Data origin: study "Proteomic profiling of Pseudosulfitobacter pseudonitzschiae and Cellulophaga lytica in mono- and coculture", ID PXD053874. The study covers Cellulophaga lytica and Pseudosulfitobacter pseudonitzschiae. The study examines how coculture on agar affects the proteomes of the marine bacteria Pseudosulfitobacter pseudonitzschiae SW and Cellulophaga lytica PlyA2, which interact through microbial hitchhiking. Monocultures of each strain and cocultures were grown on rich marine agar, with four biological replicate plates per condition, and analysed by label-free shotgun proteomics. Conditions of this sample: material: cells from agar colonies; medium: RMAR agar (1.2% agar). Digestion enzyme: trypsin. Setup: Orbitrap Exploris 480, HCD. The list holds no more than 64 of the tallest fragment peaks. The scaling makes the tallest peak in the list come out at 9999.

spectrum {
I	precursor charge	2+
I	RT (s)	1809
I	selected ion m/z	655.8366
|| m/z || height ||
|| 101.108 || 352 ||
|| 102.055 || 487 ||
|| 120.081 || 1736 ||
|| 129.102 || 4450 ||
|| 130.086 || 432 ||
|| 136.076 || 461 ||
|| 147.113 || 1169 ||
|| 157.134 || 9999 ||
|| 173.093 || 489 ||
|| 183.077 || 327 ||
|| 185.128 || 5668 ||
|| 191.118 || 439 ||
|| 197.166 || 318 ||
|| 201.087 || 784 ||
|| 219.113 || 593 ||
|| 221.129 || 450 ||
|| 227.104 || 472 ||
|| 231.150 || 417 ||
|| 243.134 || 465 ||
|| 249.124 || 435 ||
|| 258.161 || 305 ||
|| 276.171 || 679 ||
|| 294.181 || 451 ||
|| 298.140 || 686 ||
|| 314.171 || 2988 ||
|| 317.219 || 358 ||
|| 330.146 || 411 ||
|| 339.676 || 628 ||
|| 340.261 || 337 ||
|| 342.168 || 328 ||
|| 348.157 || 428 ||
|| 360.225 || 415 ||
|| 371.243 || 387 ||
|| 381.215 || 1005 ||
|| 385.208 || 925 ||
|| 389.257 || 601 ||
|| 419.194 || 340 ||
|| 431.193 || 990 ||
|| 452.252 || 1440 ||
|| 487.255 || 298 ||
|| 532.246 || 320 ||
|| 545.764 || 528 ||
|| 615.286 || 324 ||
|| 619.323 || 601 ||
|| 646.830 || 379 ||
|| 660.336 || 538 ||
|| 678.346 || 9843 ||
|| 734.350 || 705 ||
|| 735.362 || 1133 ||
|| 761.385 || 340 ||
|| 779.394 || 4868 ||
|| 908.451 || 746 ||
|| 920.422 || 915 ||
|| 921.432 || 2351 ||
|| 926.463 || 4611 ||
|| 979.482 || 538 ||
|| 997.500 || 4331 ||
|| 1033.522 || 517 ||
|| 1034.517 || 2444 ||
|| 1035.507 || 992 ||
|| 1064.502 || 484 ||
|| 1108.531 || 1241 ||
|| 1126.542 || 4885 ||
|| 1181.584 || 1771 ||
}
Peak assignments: 101.108 -> imm K, 102.055 -> imm E, 120.081 -> imm F, 129.102 -> y1-H2O, 130.086 -> y1-NH3, 147.113 -> y1, 157.134 -> a2, 173.093 -> EA-CO internal, 183.077 -> EA-H2O internal, 185.128 -> b2, 191.118 -> AF-CO internal, 201.087 -> EA internal, 219.113 -> AF internal, 221.129 -> FT-CO internal, 227.104 -> PE internal, 243.134 -> IE internal, 249.124 -> FT internal, 294.181 -> y2, 298.140 -> PEA internal, 314.171 -> b3, 330.146 -> EAF-H2O internal, 339.676 -> y6^2, 348.157 -> EAF internal, 381.215 -> y3, 385.208 -> b4, 452.252 -> y4, 646.830 -> precursor-H2O^2, 660.336 -> y6-H2O, 678.346 -> y6, 761.385 -> y7-H2O, 779.394 -> y7, 908.451 -> y8-H2O, 926.463 -> y8, 979.482 -> y9-H2O, 997.500 -> y9, 1108.531 -> y10-H2O, 1126.542 -> y10
Sequence: AIEAFTPEASFK (confidence 0.99)
Error: +2.5 ppm; Bonds covered: 9 of 11; Stretches of unproven order: A1-I2, P7-E8
Likely co-fragmented peptide: KFIWDMQNVK (2+, m/z 654.84): 276.171 -> b2, 360.225 -> y3, 389.257 -> b3, 619.323 -> y5, 734.350 -> y6